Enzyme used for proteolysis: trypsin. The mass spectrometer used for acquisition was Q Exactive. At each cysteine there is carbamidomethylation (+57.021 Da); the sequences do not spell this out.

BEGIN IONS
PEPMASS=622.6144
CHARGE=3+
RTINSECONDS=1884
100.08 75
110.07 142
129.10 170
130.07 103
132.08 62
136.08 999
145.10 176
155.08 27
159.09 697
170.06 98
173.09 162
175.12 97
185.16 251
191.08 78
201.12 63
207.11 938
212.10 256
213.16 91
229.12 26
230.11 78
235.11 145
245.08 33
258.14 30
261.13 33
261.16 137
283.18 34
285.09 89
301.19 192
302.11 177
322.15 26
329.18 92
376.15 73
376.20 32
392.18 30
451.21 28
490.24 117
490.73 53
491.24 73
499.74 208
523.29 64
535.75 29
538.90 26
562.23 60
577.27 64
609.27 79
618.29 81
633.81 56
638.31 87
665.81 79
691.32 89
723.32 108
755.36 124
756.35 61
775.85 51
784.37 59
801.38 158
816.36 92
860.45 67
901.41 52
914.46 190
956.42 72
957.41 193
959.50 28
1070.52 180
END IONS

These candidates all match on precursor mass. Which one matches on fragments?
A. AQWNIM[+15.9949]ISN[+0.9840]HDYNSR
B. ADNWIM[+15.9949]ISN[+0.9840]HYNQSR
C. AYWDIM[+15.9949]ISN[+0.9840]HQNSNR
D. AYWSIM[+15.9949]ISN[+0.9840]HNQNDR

AYWDIM[+15.9949]ISN[+0.9840]HQNSNR (C).

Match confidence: probable, 95%
Fragment assignments:
H immonium 110.07
Y immonium 136.08
W immonium 159.09
y1 175.12
int(IS) 201.12
a2 207.11
int(DI) 229.12
b2 235.11
int(IM[+15.9949]) 261.13
int(WD) 302.11
int(DIM[+15.9949]) 376.15
y3 376.20
y4 490.24
y9++ 535.75
int(WDIM[+15.9949]) 562.23
y10-CH4SO++ 577.27
y10++ 609.27
y5 618.29
y11-CH4SO++ 633.81
y11++ 665.81
y12-CH4SO++ 691.32
y12++ 723.32
y6 755.36
y13-CH4SO++ 784.37
y13++ 816.36
y8 957.41